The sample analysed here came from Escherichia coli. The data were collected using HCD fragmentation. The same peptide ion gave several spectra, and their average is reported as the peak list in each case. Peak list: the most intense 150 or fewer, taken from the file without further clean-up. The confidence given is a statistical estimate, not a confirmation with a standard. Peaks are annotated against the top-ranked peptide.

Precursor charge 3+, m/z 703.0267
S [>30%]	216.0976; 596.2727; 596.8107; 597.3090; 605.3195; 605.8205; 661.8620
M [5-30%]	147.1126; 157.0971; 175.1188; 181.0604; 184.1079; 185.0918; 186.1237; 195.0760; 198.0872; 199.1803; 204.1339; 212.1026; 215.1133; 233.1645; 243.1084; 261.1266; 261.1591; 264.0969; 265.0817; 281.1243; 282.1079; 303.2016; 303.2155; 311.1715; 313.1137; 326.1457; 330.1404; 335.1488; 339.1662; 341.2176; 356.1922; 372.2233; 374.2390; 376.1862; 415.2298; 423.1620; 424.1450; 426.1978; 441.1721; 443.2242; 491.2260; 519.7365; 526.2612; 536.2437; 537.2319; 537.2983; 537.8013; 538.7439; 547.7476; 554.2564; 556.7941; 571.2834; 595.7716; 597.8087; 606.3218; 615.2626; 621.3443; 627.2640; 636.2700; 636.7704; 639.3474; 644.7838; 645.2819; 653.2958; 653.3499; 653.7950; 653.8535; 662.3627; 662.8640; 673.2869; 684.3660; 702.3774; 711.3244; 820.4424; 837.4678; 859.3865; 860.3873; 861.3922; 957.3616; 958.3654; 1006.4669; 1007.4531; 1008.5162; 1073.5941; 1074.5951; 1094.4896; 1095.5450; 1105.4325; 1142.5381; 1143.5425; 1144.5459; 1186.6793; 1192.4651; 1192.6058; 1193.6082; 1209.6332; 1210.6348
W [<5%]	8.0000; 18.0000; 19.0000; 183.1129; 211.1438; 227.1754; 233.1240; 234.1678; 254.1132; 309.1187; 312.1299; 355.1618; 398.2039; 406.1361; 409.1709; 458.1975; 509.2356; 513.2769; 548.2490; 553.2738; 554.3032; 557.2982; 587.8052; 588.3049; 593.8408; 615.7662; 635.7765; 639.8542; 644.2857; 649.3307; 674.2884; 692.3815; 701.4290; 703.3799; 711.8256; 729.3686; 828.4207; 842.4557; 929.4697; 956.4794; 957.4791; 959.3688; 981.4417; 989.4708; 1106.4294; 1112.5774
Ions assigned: 147.11 y1 | 204.13 y2 | 303.20 y3 | 374.24 y4 | 1073.59 y12 | 537.30 y12++ | 1186.68 y13 | 593.84 y13++ | 653.30 b13++ | 186.12 y2-H2O | 644.78 b13-NH3++ | 537.80 y12++ isotope | 645.28 b13-NH3++ isotope | 653.80 b13++ isotope | 1074.60 y12 isotope
Candidate: GGRGAS[Phospho]QNIIPSSTGAAKAVGK (90%)
Mods: phosphorylation on S6 | Calculated monoisotopic mass: 2106.0583 Da | Intensity explained: 12% | Cleavages seen: 7 of 21 | Source protein: Glyceraldehyde-3-phosphate dehydrogenase A (gapA, P0A9B2) | Position in protein: 196-217 | Residues whose order the peaks leave open: G1-I9, P11-S13, T14-K18